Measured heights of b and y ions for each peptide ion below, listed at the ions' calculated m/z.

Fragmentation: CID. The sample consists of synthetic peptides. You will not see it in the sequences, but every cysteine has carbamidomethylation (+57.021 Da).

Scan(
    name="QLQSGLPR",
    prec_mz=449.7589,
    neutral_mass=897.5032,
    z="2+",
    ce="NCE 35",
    peaks=[(175.119, 2, "y1"), (242.150, 8, "b2"), (272.172, 100, "y2"), (329.188, 9, "y6^2+"), (370.208, 5, "b3"), (385.256, 12, "y3"), (442.277, 31, "y4"), (457.241, 1, "b4"), (514.262, 1, "b5"), (529.309, 45, "y5"), (627.346, 6, "b6"), (657.368, 26, "y6"), (724.399, 1, "b7"), (770.452, 1, "y7")]
)

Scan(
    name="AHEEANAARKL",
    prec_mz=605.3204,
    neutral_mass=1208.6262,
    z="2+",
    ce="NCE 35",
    peaks=[(209.103, 64, "b2"), (260.197, 6, "y2"), (338.146, 36, "b3"), (372.230, 2, "y7^2+"), (416.298, 10, "y3"), (467.188, 25, "b4"), (475.726, 13, "b9^2+"), (487.335, 18, "y4"), (501.272, 20, "y9^2+"), (538.226, 20, "b5"), (539.773, 73, "b10^2+"), (558.372, 17, "y5"), (569.802, 65, "y10^2+"), (652.269, 5, "b6"), (672.415, 31, "y6"), (723.306, 10, "b7"), (743.452, 36, "y7"), (794.343, 11, "b8"), (872.495, 52, "y8"), (950.444, 15, "b9"), (1001.537, 100, "y9"), (1078.539, 1, "b10"), (1138.596, 1, "y10")]
)

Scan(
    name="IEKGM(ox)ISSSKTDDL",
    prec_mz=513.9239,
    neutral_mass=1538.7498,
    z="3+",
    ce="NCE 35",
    peaks=[(186.118, 1, "b3^2+"), (243.134, 7, "b2"), (247.129, 2, "y2"), (288.147, 2, "b5^2+"), (296.153, 1, "y5^2+"), (339.669, 1, "y6^2+"), (344.689, 17, "b6^2+"), (362.156, 1, "y3"), (371.229, 1, "b3"), (383.185, 4, "y7^2+"), (388.205, 26, "b7^2+"), (426.701, 5, "y8^2+"), (428.250, 1, "b4"), (431.721, 6, "b8^2+"), (463.203, 2, "y4"), (475.237, 2, "b9^2+"), (483.243, 3, "y9^2+"), (539.284, 2, "b10^2+"), (575.286, 10, "b5"), (585.271, 1, "y11^2+"), (589.808, 2, "b11^2+"), (591.298, 6, "y5"), (647.321, 11, "b12^2+"), (649.319, 22, "y12^2+"), (678.330, 18, "y6"), (688.370, 12, "b6"), (704.835, 100, "b13^2+"), (713.840, 51, "y13^2+"), (765.362, 57, "y7"), (775.402, 4, "b7"), (852.395, 18, "y8"), (862.434, 1, "b8"), (949.466, 1, "b9"), (965.479, 1, "y9"), (1077.561, 1, "b10"), (1112.514, 1, "y10"), (1169.535, 1, "y11")]
)

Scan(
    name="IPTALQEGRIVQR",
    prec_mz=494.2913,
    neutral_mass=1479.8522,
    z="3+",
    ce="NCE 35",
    peaks=[(152.092, 1, "y2^2+"), (175.119, 2, "y1"), (211.144, 9, "b2"), (258.169, 1, "y4^2+"), (303.178, 1, "y2"), (312.192, 2, "b3"), (336.219, 6, "y5^2+"), (364.730, 28, "y6^2+"), (383.229, 5, "b4"), (402.246, 2, "y3"), (429.251, 3, "y7^2+"), (493.281, 1, "y8^2+"), (496.313, 1, "b5"), (515.330, 2, "y4"), (540.314, 1, "b10^2+"), (549.823, 16, "y9^2+"), (585.341, 21, "y10^2+"), (624.372, 2, "b6"), (635.865, 66, "y11^2+"), (653.878, 9, "b12^2+"), (671.431, 1, "y5"), (684.391, 100, "y12^2+"), (728.453, 1, "y6"), (753.414, 4, "b7"), (810.436, 1, "b8"), (857.495, 1, "y7"), (966.537, 1, "b9"), (1098.638, 1, "y9"), (1178.689, 1, "b11")]
)

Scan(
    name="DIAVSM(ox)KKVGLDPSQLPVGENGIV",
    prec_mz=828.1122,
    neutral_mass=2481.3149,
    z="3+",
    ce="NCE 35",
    peaks=[(231.170, 1, "y2"), (288.192, 1, "y3"), (300.155, 2, "b3"), (381.197, 1, "b7^2+"), (399.224, 2, "b4"), (402.235, 1, "y4"), (445.244, 1, "b8^2+"), (486.256, 1, "b5"), (494.778, 3, "b9^2+"), (523.289, 1, "b10^2+"), (531.277, 1, "y5"), (579.831, 6, "b11^2+"), (588.299, 5, "y6"), (633.291, 1, "b6"), (637.345, 11, "b12^2+"), (687.367, 1, "y7"), (729.387, 3, "b14^2+"), (761.386, 5, "b7"), (784.420, 35, "y8"), (793.416, 35, "b15^2+"), (849.958, 65, "b16^2+"), (861.475, 1, "y17^2+"), (889.481, 1, "b8"), (897.504, 10, "y9"), (898.485, 8, "b17^2+"), (925.523, 1, "y18^2+"), (948.019, 43, "b18^2+"), (976.530, 5, "b19^2+"), (988.550, 1, "b9"), (999.040, 2, "y19^2+"), (1025.563, 1, "y10"), (1041.051, 15, "b20^2+"), (1042.556, 9, "y20^2+"), (1045.571, 1, "b10"), (1092.091, 1, "y21^2+"), (1098.073, 5, "b21^2+"), (1112.595, 2, "y11"), (1126.583, 100, "b22^2+"), (1127.609, 40, "y22^2+"), (1158.655, 1, "b11"), (1183.125, 6, "b23^2+"), (1184.151, 17, "y23^2+"), (1209.647, 4, "y12"), (1273.682, 1, "b12"), (1324.674, 2, "y13"), (1370.735, 1, "b13"), (1437.758, 1, "y14"), (1494.780, 1, "y15"), (1593.848, 1, "y16"), (1698.909, 1, "b16")]
)

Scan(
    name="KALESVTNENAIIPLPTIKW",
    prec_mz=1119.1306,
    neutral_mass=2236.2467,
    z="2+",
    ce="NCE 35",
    peaks=[(313.223, 1, "b3"), (333.192, 2, "y2"), (442.266, 1, "b4"), (446.276, 2, "y3"), (529.298, 1, "b5"), (547.324, 1, "y4"), (576.363, 1, "y10^2+"), (579.293, 1, "b11^2+"), (628.366, 4, "b6"), (633.384, 1, "y11^2+"), (635.836, 2, "b12^2+"), (644.377, 29, "y5"), (692.378, 1, "b13^2+"), (729.414, 3, "b7"), (757.461, 2, "y6"), (797.446, 1, "b15^2+"), (805.451, 1, "y14^2+"), (843.457, 3, "b8"), (854.513, 79, "y7"), (896.496, 2, "b17^2+"), (898.501, 1, "y16^2+"), (953.038, 1, "b18^2+"), (967.598, 35, "y8"), (972.500, 6, "b9"), (1017.086, 2, "b19^2+"), (1019.565, 1, "y18^2+"), (1080.682, 6, "y9"), (1086.543, 7, "b10"), (1151.719, 5, "y10"), (1157.580, 6, "b11"), (1265.762, 9, "y11"), (1270.664, 31, "b12"), (1383.748, 100, "b13"), (1394.804, 6, "y12"), (1480.801, 2, "b14"), (1508.847, 8, "y13"), (1593.885, 31, "b15"), (1609.895, 16, "y14"), (1690.937, 1, "b16"), (1708.963, 3, "y15"), (1791.985, 2, "b17"), (1795.995, 7, "y16"), (1905.069, 5, "b18"), (1925.038, 2, "y17")]
)

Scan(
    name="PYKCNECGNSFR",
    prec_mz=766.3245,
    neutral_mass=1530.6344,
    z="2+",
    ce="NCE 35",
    peaks=[(261.123, 5, "b2"), (322.187, 3, "y2"), (389.218, 6, "b3"), (396.671, 1, "b6^2+"), (409.219, 6, "y3"), (435.182, 1, "y7^2+"), (476.686, 1, "b7^2+"), (492.204, 1, "y8^2+"), (505.197, 1, "b8^2+"), (523.262, 3, "y4"), (549.249, 8, "b4"), (562.218, 1, "b9^2+"), (572.219, 2, "y9^2+"), (580.284, 15, "y5"), (605.734, 1, "b10^2+"), (636.266, 100, "y10^2+"), (663.292, 4, "b5"), (679.269, 1, "b11^2+"), (717.798, 36, "y11^2+"), (740.314, 34, "y6"), (792.334, 10, "b6"), (869.357, 15, "y7"), (952.365, 5, "b7"), (983.400, 34, "y8"), (1009.387, 1, "b8"), (1123.430, 4, "b9"), (1143.431, 75, "y9"), (1210.462, 2, "b10"), (1271.526, 13, "y10"), (1357.530, 4, "b11"), (1434.589, 1, "y11")]
)